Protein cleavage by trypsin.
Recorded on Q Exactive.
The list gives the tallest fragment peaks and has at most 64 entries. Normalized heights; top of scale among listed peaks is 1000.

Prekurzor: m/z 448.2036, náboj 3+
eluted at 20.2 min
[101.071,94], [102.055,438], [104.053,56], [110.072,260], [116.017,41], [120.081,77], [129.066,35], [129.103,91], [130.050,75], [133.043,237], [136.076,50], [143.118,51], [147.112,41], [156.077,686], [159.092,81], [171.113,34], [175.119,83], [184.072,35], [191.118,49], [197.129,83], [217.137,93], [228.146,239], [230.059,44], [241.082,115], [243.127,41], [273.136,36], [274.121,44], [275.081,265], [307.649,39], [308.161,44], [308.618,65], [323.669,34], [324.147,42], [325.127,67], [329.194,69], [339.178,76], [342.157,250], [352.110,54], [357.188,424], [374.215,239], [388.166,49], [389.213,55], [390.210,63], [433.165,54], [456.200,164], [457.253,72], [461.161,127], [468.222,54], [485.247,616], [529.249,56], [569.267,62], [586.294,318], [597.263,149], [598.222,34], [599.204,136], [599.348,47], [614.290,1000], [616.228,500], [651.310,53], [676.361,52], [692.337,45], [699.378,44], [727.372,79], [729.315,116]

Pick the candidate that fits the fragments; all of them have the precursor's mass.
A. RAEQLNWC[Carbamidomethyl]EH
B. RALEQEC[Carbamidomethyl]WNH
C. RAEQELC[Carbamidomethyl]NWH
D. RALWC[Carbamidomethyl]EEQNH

It's C: RAEQELC[Carbamidomethyl]NWH.

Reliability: near certain, 99%
Fragment ions:
- y1, 156.077
- y2, 342.157
- y3, 456.200
- y4, 616.228
- y4++, 308.618
- y5, 729.315
- b2, 228.146
- b3, 357.188
- b4, 485.247
- b4++, 243.127
- b5, 614.290
- b5++, 307.649
- b6, 727.372
- y2-H2O, 324.147
- y4-H2O, 598.222
- y4-NH3, 599.204
- b3-H2O, 339.178
- b4-NH3, 468.222
- b5-NH3, 597.263
- a3, 329.194
- a4, 457.253
- a5, 586.294
- a6, 699.378
- internal LC[Carbamidomethyl], 274.121
- internal C[Carbamidomethyl]N, 275.081
- internal LC[Carbamidomethyl]N, 388.166
- internal C[Carbamidomethyl]NW, 461.161
- immonium Q, 101.071
- immonium E, 102.055
- immonium H, 110.072
- immonium C(cam), 133.043
- immonium W, 159.092